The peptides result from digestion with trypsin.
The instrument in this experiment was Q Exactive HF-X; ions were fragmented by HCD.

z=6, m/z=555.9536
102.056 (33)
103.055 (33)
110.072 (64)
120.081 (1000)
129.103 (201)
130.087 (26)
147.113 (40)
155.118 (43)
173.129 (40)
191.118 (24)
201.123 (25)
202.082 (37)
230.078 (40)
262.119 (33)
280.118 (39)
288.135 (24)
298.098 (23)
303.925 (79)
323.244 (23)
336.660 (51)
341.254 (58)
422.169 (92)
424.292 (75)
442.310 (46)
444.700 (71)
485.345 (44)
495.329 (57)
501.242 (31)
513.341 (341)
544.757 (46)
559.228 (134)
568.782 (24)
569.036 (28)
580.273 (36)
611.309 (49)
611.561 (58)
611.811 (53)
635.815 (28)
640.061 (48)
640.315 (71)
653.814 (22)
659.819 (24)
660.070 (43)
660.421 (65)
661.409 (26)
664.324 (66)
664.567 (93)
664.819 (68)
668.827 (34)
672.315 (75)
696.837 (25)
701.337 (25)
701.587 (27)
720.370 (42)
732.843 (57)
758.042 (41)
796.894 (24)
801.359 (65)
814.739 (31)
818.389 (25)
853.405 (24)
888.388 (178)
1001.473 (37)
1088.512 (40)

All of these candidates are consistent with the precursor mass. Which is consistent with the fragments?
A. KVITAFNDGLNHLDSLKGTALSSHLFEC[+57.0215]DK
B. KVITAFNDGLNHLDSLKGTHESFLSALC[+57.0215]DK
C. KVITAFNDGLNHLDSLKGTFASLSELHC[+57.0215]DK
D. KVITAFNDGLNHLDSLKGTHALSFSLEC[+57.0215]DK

Candidate C. Count the b and y ions that match: 10 for A, 10 for B, 22 for C and 10 for D.

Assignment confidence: 99%
Explained peaks: 102.056 (E immonium) | 110.072 (H immonium) | 120.081 (F immonium) | 129.103 (y1-H2O) | 130.087 (y1-NH3) | 147.113 (y1) | 173.129 (internal-SL-CO) | 201.123 (internal-SL) | 202.082 (internal-ND-CO) | 230.078 (internal-ND) | 262.119 (internal-FN) | 280.118 (y4++) | 298.098 (internal-HC[+57.0215]) | 323.244 (b3-H2O) | 336.660 (y5++) | 341.254 (b3) | 422.169 (y3) | 424.292 (b4-H2O) | 442.310 (b4) | 444.700 (y7++) | 485.345 (a5) | 495.329 (b5-H2O) | 501.242 (y8++) | 513.341 (b5) | 544.757 (y9++) | 559.228 (y4) | 580.273 (y10++) | 653.814 (y11++) | 672.315 (y5) | 732.843 (y13++) | 758.042 (y20+++) | 796.894 (y14++) | 801.359 (y6) | 814.739 (y22+++) | 888.388 (y7) | 1001.473 (y8) | 1088.512 (y9)